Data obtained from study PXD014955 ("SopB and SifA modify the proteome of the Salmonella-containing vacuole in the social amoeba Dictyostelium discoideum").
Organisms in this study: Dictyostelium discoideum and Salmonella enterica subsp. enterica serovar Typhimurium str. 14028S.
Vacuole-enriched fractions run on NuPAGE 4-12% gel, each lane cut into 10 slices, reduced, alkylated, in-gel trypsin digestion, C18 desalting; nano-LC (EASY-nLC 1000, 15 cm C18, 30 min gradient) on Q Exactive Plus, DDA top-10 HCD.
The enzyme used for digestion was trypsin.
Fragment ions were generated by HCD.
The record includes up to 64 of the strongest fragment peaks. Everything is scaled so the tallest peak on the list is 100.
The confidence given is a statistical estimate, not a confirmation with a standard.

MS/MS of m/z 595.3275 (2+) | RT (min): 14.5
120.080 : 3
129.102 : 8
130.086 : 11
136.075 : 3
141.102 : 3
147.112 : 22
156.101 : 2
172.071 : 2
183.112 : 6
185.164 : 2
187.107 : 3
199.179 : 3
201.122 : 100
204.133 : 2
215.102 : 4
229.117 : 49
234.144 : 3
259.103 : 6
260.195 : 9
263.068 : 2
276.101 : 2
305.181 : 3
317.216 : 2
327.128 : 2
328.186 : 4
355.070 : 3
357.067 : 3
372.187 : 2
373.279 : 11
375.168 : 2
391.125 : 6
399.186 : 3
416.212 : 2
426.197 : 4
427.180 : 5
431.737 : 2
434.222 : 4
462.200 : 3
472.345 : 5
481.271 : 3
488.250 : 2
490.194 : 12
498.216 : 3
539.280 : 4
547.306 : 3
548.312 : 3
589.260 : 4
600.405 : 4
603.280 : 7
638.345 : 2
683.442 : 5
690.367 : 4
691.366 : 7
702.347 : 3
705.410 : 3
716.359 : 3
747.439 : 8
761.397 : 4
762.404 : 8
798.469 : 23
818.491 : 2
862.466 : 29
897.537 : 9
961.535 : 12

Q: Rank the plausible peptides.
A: DLVDM[+15.9949]QVLIK
Estimated probability: 0.99
Lower-ranked matches: none

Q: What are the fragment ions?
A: [(201.122, "a2"), (229.117, "b2"), (862.466, "y7"), (798.469, "y7-CH4SO"), (147.112, "y1"), (961.535, "y8"), (490.194, "int. VDM[+15.9949]Q"), (130.086, "y1-NH3"), (373.279, "y3"), (897.537, "y8-CH4SO"), (260.195, "y2"), (747.439, "y6"), (129.102, "y1-H2O"), (391.125, "int. DM[+15.9949]Q"), (683.442, "y6-CH4SO"), (472.345, "y4"), (600.405, "y5"), (215.102, "int. VD"), (328.186, "b3"), (187.107, "int. VD-CO"), (481.271, "y8^2"), (263.068, "int. DM[+15.9949]"), (431.737, "y7^2"), (375.168, "int. M[+15.9949]QV"), (276.101, "int. M[+15.9949]Q"), (488.250, "int. M[+15.9949]QVL")]

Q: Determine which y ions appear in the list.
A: y1, y2, y3, y4, y5, y6, y7 and y8.

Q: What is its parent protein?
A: Probable aconitate hydratase, mitochondrial (aco2, Q54XS2, Dictyostelium discoideum), residues 565 to 574.